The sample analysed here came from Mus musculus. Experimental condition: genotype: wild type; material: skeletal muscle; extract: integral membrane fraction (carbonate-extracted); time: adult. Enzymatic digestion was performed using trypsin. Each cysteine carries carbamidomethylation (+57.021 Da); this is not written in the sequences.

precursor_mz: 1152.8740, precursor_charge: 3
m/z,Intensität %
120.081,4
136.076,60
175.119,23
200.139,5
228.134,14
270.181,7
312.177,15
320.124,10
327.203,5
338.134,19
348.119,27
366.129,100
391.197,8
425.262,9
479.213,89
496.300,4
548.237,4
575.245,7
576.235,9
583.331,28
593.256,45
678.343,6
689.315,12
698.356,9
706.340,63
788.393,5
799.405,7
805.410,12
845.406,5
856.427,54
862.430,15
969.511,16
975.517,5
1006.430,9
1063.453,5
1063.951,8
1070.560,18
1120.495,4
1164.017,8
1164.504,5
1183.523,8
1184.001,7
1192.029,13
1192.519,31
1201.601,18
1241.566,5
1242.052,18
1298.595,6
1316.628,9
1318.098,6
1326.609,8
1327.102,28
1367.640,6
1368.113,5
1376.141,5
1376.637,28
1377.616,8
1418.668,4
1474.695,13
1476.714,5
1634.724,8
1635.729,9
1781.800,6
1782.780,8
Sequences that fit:
#1 [Formyl]-SSYLNIVGLVGSIDNDFCGTDMTIGTDSALHR (likely)
Measured neutral mass: 3455.600 Da
Annotation: y1 at 175.119 | y2 at 312.177 | y3 at 425.262 | y4 at 496.300 | y5 at 583.331 | y6 at 698.356 | y7 at 799.405 | y8 at 856.427 | y9 at 969.511 | y10 at 1070.560 | y11 at 1201.601 | y12 at 1316.628 | y14 at 1474.695 | y15 at 1634.724 | y16 at 1781.800 | y19++ at 1063.453 | y22++ at 1192.029 | y25++ at 1326.609 | y26++ at 1376.141 | b3 at 366.129 | b4 at 479.213 | b5 at 593.256 | b6 at 706.340 | b7 at 805.410 | b8 at 862.430 | b9 at 975.517 | y7-H2O++ at 391.197 | y25-NH3++ at 1318.098 | b3-H2O at 348.119 | b5-H2O at 575.245 | b5-NH3 at 576.235 | b6-NH3 at 689.315 | b8-NH3 at 845.406 | a3 at 338.134 | a6 at 678.343 | internal-LN-CO at 200.139 | internal-LN at 228.134 | internal-IVG at 270.181 | internal-NIV at 327.203 | imm. F at 120.081 | imm. Y at 136.076 | y19++ isotope at 1063.951 | y15 isotope at 1635.729